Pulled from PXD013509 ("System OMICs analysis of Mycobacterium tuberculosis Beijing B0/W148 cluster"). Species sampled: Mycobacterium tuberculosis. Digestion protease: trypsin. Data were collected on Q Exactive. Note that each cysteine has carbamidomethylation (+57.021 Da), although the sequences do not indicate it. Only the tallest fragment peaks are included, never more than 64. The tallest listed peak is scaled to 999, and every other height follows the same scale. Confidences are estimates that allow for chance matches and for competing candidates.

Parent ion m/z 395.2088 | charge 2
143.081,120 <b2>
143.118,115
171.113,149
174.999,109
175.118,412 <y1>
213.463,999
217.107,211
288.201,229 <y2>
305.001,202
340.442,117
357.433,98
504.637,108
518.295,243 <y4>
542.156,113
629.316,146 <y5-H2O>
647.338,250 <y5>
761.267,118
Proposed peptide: AAETELR
Assignment confidence: 99%
Modifications: none; Elemental formula: C32H56N10O13; Bonds covered: 4 of 6; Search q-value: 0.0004; Protein: Protein Rv3753c (Rv3753c, O69720); Position in protein: 45-51; Organism: Mycobacterium tuberculosis; Order taken from the database: T4-E5